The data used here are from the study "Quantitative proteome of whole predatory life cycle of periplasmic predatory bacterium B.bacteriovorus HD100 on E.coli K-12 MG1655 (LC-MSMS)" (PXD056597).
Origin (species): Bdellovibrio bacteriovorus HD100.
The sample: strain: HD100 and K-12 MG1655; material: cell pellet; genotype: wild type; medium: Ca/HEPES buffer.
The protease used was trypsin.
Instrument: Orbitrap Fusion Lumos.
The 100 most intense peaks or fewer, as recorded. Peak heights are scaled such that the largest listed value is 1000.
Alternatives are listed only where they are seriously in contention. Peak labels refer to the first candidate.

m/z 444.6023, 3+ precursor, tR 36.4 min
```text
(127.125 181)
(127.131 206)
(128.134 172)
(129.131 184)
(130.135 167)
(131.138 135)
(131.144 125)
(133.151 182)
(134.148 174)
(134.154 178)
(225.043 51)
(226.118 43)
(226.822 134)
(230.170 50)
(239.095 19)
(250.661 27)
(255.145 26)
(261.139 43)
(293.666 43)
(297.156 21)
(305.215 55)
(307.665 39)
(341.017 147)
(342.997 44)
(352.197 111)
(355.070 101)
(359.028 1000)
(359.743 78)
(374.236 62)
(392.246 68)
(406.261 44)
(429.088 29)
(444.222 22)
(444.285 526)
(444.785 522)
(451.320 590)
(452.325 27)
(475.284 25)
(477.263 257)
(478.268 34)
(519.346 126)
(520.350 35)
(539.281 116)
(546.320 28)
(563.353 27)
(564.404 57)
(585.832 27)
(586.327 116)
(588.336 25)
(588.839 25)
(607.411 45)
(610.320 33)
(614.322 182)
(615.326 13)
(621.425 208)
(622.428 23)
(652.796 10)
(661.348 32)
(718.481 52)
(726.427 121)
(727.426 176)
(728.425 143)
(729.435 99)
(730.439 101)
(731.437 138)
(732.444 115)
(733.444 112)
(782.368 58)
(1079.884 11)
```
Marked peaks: y1 at 451.320, y2 at 564.404, y3 at 621.425, y4 at 718.481, y4(2+) at 359.743, b2 at 477.263, b3 at 614.322, b3(2+) at 307.665, a3 at 586.327, whole tag at 305.215, tag reporter at 127.125, tag reporter at 127.131, tag reporter at 128.134, tag reporter at 129.131, tag reporter at 130.135, tag reporter at 131.138, tag reporter at 131.144, tag reporter at 133.151, tag reporter at 134.148, tag reporter at 134.154, y1 isotope at 452.325, b2 isotope at 478.268, b3 isotope at 615.326, y3 isotope at 622.428
First choice: [+304.2071]-GDHPGIK[+304.2071] (confidence 0.98)
Calculated monoisotopic mass: 1330.7854 Da
Species: Bdellovibrio bacteriovorus